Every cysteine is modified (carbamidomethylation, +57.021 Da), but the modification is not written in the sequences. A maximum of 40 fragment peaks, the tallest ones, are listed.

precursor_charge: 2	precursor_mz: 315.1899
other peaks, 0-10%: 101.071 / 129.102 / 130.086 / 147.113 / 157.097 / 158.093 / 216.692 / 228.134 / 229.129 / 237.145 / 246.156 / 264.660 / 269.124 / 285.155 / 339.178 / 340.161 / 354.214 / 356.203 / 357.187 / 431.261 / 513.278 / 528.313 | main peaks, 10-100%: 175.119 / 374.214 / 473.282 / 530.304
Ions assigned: 175.119 = y1 +R, 246.156 = y2 +A, 374.214 = y4 +GA, 473.282 = y5 +V, 237.145 = y5++, 530.304 = y6 +G, 157.097 = b2 +VG, 158.093 = y1-NH3, 229.129 = y2-NH3, 356.203 = y4-H2O, 357.187 = y4-NH3, 513.278 = y6-NH3, 129.102 = a2, 228.134 = internal VGA, 285.155 = internal GVGA
Interpretation: VGVGAAR, high
Modified residues: none
Calculated monoisotopic mass: 628.3657 Da
Mass error: -0.7 ppm
Cleavages seen: 5 of 6
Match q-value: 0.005
Neutral mass: 628.365 Da
Order not fixed by the main ion series: G4-A5

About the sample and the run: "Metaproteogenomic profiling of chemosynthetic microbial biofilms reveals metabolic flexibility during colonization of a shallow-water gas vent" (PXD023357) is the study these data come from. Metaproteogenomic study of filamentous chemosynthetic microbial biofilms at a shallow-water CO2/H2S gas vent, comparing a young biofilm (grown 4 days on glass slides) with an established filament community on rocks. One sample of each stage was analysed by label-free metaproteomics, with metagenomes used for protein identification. Conditions of this sample: organism: microbial mat metagenome (Epsilon- and Gammaproteobacteria); material: filamentous microbial biofilm; setting: shallow-water marine gas vent, about 3 m depth; extract: total protein, Laemmli buffer and urea, in-gel trypsin digest; method: label-free nanoLC-MS/MS, C18, Q Exactive HF, data-dependent acquisition. Enzyme used for proteolysis: trypsin.